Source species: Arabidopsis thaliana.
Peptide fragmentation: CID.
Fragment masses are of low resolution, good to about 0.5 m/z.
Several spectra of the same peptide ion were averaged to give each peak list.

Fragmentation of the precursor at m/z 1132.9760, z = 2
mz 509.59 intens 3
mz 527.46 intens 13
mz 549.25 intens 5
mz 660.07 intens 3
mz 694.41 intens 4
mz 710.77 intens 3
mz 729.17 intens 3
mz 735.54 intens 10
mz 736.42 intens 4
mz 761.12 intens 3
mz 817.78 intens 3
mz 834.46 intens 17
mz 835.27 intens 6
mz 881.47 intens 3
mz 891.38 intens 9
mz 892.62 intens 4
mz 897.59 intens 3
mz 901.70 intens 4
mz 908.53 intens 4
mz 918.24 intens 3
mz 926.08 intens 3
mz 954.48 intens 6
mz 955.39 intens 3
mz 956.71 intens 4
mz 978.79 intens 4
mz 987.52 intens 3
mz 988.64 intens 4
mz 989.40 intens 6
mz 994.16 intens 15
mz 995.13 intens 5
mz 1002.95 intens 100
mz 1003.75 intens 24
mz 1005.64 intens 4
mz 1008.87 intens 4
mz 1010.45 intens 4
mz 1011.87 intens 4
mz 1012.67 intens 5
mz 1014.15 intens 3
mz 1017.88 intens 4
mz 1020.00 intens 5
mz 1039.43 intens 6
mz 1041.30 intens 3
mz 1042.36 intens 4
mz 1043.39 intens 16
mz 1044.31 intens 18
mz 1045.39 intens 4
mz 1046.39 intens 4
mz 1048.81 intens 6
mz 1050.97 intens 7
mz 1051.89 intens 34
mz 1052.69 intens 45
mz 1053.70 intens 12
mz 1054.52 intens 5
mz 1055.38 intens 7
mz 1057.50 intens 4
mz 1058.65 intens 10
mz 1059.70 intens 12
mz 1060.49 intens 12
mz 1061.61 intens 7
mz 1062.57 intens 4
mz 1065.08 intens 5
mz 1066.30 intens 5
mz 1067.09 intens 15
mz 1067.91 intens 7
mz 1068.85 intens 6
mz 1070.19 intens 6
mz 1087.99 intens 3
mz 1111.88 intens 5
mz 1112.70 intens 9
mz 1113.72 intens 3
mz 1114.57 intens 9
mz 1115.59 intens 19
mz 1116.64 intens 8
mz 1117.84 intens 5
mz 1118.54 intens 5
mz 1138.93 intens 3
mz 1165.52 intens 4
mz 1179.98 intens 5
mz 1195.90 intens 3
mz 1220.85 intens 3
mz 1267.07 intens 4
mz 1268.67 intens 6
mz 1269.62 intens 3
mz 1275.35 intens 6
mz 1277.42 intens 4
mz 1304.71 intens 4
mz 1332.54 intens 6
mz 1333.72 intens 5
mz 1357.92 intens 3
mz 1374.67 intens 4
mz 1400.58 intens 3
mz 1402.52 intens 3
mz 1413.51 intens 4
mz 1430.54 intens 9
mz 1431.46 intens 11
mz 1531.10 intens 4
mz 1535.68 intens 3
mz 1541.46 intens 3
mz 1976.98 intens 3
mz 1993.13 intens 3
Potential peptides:
* [Dimethyl]-YVEEWVGPGS[Phospho]PM[Oxidation]N[Deamidated]S[Phospho]PRVR - high
Chemical formula: C93H143N25O35P2S
Calculated monoisotopic mass: 2263.9374 Da
Matched intensity: 13%
Bond coverage: 7 of 17
Protein: tRNA (carboxymethyluridine(34)-5-O)-methyltransferase (TRM9, Q94A09)
Location: 225-242
Species: Arabidopsis thaliana
Residues the ladder does not order: Y1-E4, G9-N13, P15-R18
Annotated peaks: y4+ at 527.46, b4+ at 549.25, y5+ at 694.41, b5+ at 735.54, b5+ isotope at 736.42, b6+ at 834.46, b6+ isotope at 835.27, b7+ at 891.38, b10-H3PO4+ at 1114.57, y10+ at 1277.42, y11+ at 1374.67, y12+ at 1431.46, b17-H3PO4+ at 1993.13